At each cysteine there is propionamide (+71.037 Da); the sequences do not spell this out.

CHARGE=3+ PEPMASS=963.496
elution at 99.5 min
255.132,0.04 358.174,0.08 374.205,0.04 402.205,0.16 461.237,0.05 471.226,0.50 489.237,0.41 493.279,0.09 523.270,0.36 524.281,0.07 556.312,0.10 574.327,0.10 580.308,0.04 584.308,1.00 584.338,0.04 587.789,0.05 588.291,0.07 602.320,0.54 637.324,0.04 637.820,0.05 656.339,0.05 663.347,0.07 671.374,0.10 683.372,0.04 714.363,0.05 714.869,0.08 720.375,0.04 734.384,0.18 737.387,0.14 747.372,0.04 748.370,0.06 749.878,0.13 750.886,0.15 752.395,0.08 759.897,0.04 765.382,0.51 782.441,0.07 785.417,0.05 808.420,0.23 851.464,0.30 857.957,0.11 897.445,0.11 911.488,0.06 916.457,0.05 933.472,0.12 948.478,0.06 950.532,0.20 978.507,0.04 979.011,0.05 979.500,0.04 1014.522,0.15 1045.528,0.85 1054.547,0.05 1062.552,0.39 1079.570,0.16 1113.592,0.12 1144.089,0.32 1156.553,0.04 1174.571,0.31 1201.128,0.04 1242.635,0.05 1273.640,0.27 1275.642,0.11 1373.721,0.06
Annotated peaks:
- 748.370: y7-17
- 808.420: y16(2+)
- 857.957: y17(2+)
- 1062.552: b20(2+)
- 1156.553: b10-18
- 1174.571: b10
- 1242.635: y12-17
- 1273.640: b11
What it could be:
1. EEQPEFSLTLVALDGGSPPRSGTVM(ox)VR | tentative
Neutral mass: 2887.466 Da

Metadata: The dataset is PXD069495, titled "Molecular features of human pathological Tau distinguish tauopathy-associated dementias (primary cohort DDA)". Organism(s): Homo sapiens. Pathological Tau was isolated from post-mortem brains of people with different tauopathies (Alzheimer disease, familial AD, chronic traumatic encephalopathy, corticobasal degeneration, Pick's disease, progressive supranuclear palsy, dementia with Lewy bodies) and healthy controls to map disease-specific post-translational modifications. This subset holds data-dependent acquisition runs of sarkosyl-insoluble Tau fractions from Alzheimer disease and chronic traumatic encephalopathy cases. Experimental condition: material: cerebral cortex; clinical group: chronic traumatic encephalopathy; extract: sarkosyl-insoluble fraction. Peptides were produced with trypsin as the protease. Instrument used: timsTOF Pro.